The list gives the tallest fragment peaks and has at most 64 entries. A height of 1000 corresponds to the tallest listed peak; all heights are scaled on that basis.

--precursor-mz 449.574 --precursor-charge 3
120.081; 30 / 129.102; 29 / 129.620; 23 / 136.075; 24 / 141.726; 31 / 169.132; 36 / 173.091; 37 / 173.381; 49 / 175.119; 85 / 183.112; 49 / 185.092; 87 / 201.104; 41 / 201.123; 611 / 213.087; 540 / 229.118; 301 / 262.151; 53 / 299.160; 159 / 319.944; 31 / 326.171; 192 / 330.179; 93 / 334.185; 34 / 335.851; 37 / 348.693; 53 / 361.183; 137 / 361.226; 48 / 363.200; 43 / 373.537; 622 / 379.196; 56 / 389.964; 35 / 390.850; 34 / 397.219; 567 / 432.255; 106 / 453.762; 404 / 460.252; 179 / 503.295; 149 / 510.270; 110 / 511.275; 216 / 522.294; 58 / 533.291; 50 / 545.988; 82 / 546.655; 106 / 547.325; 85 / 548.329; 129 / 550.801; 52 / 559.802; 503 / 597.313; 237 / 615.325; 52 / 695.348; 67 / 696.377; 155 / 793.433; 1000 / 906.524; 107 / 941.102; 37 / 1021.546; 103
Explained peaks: y7 793.433, y10^3 373.537, a2 201.123, y7^2 397.219, PD internal 213.087, y10^2 559.802, y8^2 453.762, b2 229.118, y5 597.313, y9^2 511.275, b3 326.171, y4 460.252, y5^2 299.160, y6 696.377, y3 361.183, y8 906.524, y9 1021.546, PD-CO internal 185.092, y1 175.119, PDLPV internal 522.294, y6^2 348.693, y10-H2O^2 550.801, y11-H2O^2 615.325, PVH internal 334.185
Assignment: VEPDLPVHVGER 99%
Modifications: none; Chemical formula: C59H95N17O19; Calculated mass: 1345.6990 Da; Backbone bonds with an ion: 9 of 11; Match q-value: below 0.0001; Protein: Trehalose import ATP-binding protein SugC (sugC1, A0A0D8FTS2); Position in protein: 350-361; Protein's organism: Ferrimicrobium acidiphilum; Stretches of unproven order: V1-E2, G10-E11

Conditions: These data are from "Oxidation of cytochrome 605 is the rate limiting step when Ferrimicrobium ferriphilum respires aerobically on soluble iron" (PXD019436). Sample source (organism): Ferrimicrobium acidiphilum DSM 19497. Conditions of this sample: strain: DSM 19497; material: cells. Protein digestion was performed with trypsin. The measurements used Orbitrap Fusion as the mass spectrometer and HCD for fragmentation.